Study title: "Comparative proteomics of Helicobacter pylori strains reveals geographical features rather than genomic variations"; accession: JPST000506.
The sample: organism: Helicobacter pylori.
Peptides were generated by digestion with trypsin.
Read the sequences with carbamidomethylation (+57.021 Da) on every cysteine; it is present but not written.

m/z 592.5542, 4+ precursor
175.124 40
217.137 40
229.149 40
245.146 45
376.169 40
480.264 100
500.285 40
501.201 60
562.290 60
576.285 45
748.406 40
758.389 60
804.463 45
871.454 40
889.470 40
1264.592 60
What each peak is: 175.124 [y1], 376.169 [int PFM], 480.264 [y4], 576.285 [int PFMLS], 758.389 [b7-H2O], 804.463 [y8], 871.454 [b8-H2O], 889.470 [b8], 1264.592 [y12]
Candidate: TPFMLSVLLTSDEEGPGIFGTR
Est. probability: 0.60
Alternative assignments: nothing close